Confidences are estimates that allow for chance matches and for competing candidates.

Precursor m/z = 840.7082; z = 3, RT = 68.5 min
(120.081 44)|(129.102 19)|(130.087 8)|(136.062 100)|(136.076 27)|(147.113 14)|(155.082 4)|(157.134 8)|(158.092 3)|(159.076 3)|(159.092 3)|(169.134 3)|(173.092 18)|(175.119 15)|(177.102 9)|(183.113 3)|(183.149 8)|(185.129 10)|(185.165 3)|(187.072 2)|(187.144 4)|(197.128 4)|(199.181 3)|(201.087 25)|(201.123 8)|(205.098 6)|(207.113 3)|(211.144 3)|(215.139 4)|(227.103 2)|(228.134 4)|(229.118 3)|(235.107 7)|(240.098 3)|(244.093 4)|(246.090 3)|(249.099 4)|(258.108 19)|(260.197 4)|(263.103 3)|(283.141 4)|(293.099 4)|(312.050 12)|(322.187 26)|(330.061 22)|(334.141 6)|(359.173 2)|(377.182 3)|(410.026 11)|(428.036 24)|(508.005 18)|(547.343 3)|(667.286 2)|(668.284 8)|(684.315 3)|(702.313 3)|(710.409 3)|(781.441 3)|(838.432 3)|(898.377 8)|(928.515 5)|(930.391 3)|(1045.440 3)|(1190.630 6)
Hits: {"QHATTYMNILGNMFTEC(+57.02)ADFR": "fairly confident"}
Chemical formula: C108H162N30O34S3 | Theoretical neutral mass: 2519.1032 Da | Precursor error: -0.2 ppm | Measured neutral mass: 2519.103 Da | Stretches of unproven order: Q1-Y6, M7-M13, T15-E16, C17-D19
Peak identities: 175.119 (y1); 322.187 (y2); 668.284 (y5); 898.377 (y7); 1045.440 (y8); 702.313 (b6); 158.092 (y1-NH3); 249.099 (b2-NH3); 684.315 (b6-H2O); 930.391 (b8-NH3); 334.141 (int ADF); 359.173 (int MNI); 120.081 (imm F); 136.076 (imm Y)
Further peaks fit a co-eluting peptide: AEGFSFDFAYTSVLK, 2+, precursor 841.41. Ions: 147.113 (y1); 201.087 (b2); 258.108 (b3); 260.197 (y2); 547.343 (y5); 710.409 (y6); 781.441 (y7); 928.515 (y8)

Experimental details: Runs appear to be phosphoproteomic analyses (HAMMOC phosphopeptide enrichment) of Klebsiella pneumoniae and a magA-related sample. Phosphopeptide enrichment by HAMMOC; proteomics LC-MS/MS processed with MaxQuant. The proteins underwent trypsin digestion.